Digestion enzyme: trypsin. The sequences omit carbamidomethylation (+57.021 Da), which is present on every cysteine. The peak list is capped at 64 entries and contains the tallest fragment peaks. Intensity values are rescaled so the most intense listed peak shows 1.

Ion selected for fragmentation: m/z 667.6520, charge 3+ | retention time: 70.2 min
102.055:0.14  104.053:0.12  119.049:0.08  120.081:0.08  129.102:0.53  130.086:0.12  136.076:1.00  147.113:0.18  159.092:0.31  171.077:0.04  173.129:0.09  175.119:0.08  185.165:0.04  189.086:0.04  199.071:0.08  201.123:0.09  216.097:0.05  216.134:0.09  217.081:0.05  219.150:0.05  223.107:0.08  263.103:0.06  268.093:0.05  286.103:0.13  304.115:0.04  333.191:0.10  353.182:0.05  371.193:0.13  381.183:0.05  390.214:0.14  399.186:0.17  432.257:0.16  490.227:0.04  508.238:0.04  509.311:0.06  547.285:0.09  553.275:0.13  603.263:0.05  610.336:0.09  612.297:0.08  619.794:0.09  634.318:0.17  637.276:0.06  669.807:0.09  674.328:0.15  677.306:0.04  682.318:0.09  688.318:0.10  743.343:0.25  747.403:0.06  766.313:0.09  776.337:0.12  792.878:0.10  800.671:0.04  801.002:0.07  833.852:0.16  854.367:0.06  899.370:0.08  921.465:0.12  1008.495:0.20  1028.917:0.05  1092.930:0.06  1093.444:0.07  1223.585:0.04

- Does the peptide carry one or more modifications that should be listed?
  Yes. Mods: deamidation on N15.

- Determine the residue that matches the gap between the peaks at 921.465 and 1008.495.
  The peaks are 87.030 apart, matching serine (S) with residue mass 87.032.

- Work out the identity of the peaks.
  175.119 -> y1, 432.257 -> y3, 547.285 -> y4, 634.318 -> y5, 747.403 -> y6, 921.465 -> y8, 1008.495 -> y9, 1223.585 -> y11, 612.297 -> y11(2+), 669.807 -> y12(2+), 743.343 -> y13(2+), 792.878 -> y14(2+), 217.081 -> b2, 304.115 -> b3, 199.071 -> b2-H2O, 286.103 -> b3-H2O, 399.186 -> b4-H2O, 102.055 -> a1, 189.086 -> a2, 120.081 -> imm(F)

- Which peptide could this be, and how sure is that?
  ESSLVFDSQSSSISN[Deamidated]KER
Assignment confidence: 0.99

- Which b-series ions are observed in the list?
  b2 and b3.

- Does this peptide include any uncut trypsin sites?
  The enzyme failed to cut after K16, giving a count of 1.

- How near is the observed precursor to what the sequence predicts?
  Theoretical m/z = 667.6518, thus error = +0.4 ppm.

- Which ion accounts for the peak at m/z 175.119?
  The annotation at m/z 175.119 is y1, which stands for the last residue (R), charge 1+.